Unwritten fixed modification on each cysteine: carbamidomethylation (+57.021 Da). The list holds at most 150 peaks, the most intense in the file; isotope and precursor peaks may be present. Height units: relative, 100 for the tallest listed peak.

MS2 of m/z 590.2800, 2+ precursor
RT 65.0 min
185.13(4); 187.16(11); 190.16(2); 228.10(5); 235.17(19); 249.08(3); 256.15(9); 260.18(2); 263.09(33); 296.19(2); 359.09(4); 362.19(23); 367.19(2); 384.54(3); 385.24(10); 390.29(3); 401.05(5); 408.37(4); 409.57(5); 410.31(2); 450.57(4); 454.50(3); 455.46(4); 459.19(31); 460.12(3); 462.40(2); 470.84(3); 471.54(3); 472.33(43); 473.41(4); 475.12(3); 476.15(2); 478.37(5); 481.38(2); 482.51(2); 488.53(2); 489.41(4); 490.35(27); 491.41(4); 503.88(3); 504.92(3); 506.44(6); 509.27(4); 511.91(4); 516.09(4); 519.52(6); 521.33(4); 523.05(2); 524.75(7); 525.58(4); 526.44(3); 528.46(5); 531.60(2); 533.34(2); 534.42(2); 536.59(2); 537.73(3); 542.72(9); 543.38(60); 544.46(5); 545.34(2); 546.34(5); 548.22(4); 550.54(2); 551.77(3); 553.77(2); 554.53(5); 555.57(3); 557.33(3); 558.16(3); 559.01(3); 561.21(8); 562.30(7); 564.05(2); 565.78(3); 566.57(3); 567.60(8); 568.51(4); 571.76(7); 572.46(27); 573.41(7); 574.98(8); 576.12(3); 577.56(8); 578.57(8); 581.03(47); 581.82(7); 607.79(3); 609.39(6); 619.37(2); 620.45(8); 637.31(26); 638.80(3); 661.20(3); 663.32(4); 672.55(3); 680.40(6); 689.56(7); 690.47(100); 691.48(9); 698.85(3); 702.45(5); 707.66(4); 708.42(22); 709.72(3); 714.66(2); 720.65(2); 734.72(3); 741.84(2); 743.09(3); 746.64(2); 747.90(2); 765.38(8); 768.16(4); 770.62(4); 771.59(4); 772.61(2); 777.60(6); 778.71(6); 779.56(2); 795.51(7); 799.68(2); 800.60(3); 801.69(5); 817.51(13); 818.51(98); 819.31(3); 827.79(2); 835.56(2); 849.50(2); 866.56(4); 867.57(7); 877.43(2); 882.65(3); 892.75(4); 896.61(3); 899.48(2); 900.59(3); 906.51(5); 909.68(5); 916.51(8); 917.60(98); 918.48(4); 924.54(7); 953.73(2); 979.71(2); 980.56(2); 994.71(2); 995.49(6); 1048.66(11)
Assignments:
ion	m/z
y_1	185.13
a_2	235.17
y_2	256.15
b_2	263.09
b_3	362.19
y_3	385.24
y_8++	459.19
y_4	472.33
b_4	490.35
b_4 M+1	491.41
y_5	543.38
y_5 M+1	544.46
p-H2O++	581.03
b_5-H2O	619.37
b_5	637.31
y_6	690.47
y_6 M+1	691.48
b_6	708.42
b_7	795.51
y_7	818.51
b_8-H2O	906.51
y_8	917.60
y_8 M+1	918.48
b_8	924.54
b_9	995.49
y_9	1048.66
First choice: MMVQFASEAR(+10.01)
Est. probability: 0.99
Modifications: a heavy SILAC label on R10 | Explained intensity: 58% | Bonds covered: 9 of 9 | Source protein: N5-carboxyaminoimidazole ribonucleotide mutase (purE, A0A0H3K7Y1) | Position in protein: 43-52 | Order not fixed by the main ion series: none

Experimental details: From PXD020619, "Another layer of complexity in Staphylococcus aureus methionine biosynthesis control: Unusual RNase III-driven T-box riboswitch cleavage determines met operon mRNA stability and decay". Source species: Staphylococcus aureus subsp. aureus str. Newman. The proteins had been digested by trypsin. Fragmented using CID. Fragments were measured at unit resolution, so match them within 0.5 m/z.